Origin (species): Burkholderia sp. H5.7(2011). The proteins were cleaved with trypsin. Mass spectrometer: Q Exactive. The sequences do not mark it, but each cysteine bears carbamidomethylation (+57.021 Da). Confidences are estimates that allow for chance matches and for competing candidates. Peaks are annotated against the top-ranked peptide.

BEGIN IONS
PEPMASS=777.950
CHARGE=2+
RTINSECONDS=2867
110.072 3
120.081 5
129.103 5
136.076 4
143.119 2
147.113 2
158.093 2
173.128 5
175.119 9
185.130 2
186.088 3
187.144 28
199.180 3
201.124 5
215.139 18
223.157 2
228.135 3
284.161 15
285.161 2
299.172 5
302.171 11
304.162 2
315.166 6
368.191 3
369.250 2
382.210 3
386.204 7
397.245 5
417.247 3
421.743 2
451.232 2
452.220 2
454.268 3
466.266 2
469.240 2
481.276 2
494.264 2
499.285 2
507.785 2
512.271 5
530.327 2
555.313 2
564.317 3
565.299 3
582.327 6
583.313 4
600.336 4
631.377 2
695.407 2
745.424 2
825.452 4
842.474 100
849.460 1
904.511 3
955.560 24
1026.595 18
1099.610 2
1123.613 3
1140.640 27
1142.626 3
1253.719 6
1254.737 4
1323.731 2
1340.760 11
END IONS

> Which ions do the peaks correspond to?
175.119 [y1] | 304.162 [y2] | 417.247 [y3] | 530.327 [y4] | 631.377 [y5] | 745.424 [y6] | 842.474 [y7] | 421.743 [y7(2+)] | 955.560 [y8] | 1026.595 [y9] | 1140.640 [y10] | 1253.719 [y11] | 1340.760 [y12] | 215.139 [b2] | 302.171 [b3] | 600.336 [b6] | 158.093 [y1-NH3] | 825.452 [y7-NH3] | 1123.613 [y10-NH3] | 1323.731 [y12-NH3] | 284.161 [b3-H2O] | 397.245 [b4-H2O] | 512.271 [b5-NH3] | 582.327 [b6-H2O] | 583.313 [b6-NH3] | 695.407 [b7-H2O] | 187.144 [a2] | 173.128 [internal LS-CO] | 185.130 [internal AL] | 186.088 [internal NA] | 201.124 [internal LS] | 228.135 [internal LN] | 299.172 [internal LNA] | 315.166 [internal SLN] | 386.204 [internal SLNA]

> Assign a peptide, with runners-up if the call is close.
  TLSLNALPNTLLER: near certain